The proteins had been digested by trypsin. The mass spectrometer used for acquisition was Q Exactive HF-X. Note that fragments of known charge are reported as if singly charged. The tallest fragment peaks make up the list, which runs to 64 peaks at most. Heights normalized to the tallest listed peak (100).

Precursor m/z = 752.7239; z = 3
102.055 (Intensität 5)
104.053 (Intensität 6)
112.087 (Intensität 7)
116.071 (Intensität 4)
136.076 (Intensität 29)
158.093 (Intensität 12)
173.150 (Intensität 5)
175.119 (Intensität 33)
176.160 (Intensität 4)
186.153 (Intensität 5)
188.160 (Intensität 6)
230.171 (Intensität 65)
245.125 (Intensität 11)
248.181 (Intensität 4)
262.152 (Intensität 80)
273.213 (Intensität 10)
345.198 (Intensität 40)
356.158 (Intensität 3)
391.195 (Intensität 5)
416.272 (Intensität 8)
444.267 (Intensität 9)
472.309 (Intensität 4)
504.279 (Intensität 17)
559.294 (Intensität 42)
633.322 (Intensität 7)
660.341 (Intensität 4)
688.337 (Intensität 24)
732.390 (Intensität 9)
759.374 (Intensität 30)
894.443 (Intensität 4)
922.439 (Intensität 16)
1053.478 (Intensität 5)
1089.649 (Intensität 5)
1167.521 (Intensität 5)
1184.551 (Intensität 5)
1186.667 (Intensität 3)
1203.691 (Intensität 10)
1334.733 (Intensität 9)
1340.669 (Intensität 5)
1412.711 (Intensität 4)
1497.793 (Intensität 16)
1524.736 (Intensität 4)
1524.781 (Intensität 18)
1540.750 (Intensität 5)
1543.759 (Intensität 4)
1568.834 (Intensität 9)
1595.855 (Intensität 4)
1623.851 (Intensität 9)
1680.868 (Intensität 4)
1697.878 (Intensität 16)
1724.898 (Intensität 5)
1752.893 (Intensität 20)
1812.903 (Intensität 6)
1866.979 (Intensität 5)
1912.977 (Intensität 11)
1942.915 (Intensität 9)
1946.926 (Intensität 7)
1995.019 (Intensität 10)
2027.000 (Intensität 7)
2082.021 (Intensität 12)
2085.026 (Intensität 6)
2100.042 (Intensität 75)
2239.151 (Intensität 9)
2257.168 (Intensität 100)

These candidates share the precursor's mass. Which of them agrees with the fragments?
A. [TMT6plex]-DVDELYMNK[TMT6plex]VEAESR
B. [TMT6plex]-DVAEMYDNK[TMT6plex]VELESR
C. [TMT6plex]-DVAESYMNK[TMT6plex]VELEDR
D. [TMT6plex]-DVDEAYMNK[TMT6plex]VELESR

[TMT6plex]-DVDEAYMNK[TMT6plex]VELESR, candidate D. Matched ions (b and y): 12 for A, 18 for B, 8 for C and 25 for D.

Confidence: 0.99
Peak annotations: 175.119 (y1) | 262.152 (y2) | 391.195 (y3) | 504.279 (y4) | 633.322 (y5) | 732.390 (y6) | 1089.649 (y7) | 1203.691 (y8) | 1334.733 (y9) | 1497.793 (y10) | 1568.834 (y11) | 1697.878 (y12) | 1812.903 (y13) | 345.198 (b1) | 444.267 (b2) | 559.294 (b3) | 688.337 (b4) | 759.374 (b5) | 922.439 (b6) | 1053.478 (b7) | 1167.521 (b8) | 1524.781 (b9) | 1623.851 (b10) | 1752.893 (b11) | 1995.019 (b13) | 158.093 (y1-NH3) | 245.125 (y2-NH3) | 1186.667 (y8-NH3) | 416.272 (a2) | 660.341 (a4) | 894.443 (a6) | 1595.855 (a10) | 1724.898 (a11) | 472.309 (NK[TMT6plex] internal) | 102.055 (immonium E) | 104.053 (immonium M) | 112.087 (immonium R-NH3) | 136.076 (immonium Y) | 230.171 (whole tag)